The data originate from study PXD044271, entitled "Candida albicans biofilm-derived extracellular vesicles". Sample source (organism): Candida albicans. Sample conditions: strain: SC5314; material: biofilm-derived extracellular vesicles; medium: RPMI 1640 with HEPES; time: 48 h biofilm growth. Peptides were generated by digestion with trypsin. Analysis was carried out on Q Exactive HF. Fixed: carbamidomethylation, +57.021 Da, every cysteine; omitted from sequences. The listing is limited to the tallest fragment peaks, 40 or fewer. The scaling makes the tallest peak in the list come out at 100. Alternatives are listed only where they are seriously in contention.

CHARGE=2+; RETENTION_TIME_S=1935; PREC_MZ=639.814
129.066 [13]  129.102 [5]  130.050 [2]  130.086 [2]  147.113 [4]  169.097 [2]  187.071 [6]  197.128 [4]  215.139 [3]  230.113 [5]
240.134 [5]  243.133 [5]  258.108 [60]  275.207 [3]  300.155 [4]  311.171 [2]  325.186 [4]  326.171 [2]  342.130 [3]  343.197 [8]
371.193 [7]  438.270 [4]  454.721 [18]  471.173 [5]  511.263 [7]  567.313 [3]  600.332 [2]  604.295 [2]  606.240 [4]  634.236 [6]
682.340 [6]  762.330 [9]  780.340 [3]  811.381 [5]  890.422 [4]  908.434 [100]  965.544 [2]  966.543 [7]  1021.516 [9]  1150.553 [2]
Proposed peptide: AGELPEDEYKK
Assignment confidence: 99%
Other candidates: nothing close
Modified residues: none
Chemical formula: C56H87N13O21
Monoisotopic mass: 1277.6139 Da
Share of listed intensity explained: 89%
Backbone bonds with an ion: 10 of 10
Taxon: Candida albicans
Observed mass: 1277.613 Da
Order taken from the database: none
Ion assignments: [(147.113, "y(1)+ +K"), (275.207, "y(2)+ +K"), (438.270, "y(3)+ +Y"), (567.313, "y(4)+ +E"), (682.340, "y(5)+ +D"), (811.381, "y(6)+ +E"), (908.434, "y(7)+ +P"), (454.721, "y(7)++"), (1021.516, "y(8)+ +L"), (511.263, "y(8)++"), (1150.553, "y(9)+ +E"), (604.295, "y(10)++ +G"), (129.066, "b(2)+ +AG"), (258.108, "b(3)+ +E"), (371.193, "b(4)+ +L"), (129.102, "y(1)-H2O+"), (130.086, "y(1)-NH3+"), (890.422, "y(7)-H2O+"), (230.113, "a(3)+"), (343.197, "a(4)+"), (187.071, "GE internal"), (215.139, "EL-CO internal"), (243.133, "EL internal"), (300.155, "GEL internal"), (342.130, "PED internal"), (471.173, "PEDE internal"), (634.236, "PEDEY internal"), (762.330, "PEDEYK internal")]